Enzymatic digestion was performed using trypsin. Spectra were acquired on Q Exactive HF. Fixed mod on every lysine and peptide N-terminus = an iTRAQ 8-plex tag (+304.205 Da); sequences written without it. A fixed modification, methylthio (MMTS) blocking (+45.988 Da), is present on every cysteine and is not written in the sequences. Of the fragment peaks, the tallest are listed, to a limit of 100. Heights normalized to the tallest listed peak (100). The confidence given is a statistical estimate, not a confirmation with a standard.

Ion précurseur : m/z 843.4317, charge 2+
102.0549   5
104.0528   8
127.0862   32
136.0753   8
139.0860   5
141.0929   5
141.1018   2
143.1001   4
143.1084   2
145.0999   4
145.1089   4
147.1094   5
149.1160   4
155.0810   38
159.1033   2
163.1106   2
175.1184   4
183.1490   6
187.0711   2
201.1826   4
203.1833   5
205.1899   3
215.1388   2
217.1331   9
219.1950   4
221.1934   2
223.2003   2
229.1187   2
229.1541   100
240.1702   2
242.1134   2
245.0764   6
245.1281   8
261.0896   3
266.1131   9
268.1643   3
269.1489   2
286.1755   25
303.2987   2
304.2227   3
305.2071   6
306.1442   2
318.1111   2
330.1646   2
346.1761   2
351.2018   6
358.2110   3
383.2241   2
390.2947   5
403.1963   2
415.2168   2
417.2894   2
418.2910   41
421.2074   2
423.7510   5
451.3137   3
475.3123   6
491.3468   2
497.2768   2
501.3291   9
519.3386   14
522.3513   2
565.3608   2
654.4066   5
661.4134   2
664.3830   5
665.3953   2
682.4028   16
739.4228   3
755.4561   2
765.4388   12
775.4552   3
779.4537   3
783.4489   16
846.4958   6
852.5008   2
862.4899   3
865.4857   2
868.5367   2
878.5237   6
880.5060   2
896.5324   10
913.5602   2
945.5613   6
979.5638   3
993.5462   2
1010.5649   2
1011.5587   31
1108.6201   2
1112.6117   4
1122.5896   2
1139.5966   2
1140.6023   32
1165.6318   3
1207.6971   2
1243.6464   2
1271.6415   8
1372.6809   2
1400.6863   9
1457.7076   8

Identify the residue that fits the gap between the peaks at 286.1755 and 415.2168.
A gap of 129.0413 fits glutamate (E), residue mass 129.0426.

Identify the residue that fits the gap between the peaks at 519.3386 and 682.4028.
The step is 163.0642; tyrosine (Y) has residue mass 163.0633 and matches it.

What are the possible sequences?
{"LTYTLDEMEGPL": "near certain, 99%"}

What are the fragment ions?
102.05 [Imm-E], 104.05 [Imm-M], 127.09 [internal-GP-CO], 136.08 [Imm-Y], 155.08 [internal-GP], 187.07 [internal-EG], 215.14 [internal-TL], 229.12 [internal-LD], 229.15 [y2], 245.08 [internal-DE], 261.09 [internal-EM], 268.16 [y3-H2O], 286.18 [y3], 318.11 [internal-MEG], 330.16 [internal-TLD], 390.29 [a1], 415.22 [y4], 418.29 [b1], 491.35 [a2], 501.33 [b2-H2O], 519.34 [b2], 654.41 [a3], 682.40 [b3], 755.46 [a4], 765.44 [b4-H2O], 783.45 [b4], 868.54 [a5], 878.52 [b5-H2O], 896.53 [b5], 993.55 [b6-H2O], 1011.56 [b6], 1112.61 [a7], 1122.59 [b7-H2O], 1140.60 [b7], 1243.65 [a8], 1271.64 [b8], 1372.68 [a9], 1400.69 [b9], 1457.71 [b10]

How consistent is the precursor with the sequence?
That is an error of -2.8 ppm, since the calculated m/z is 843.4341.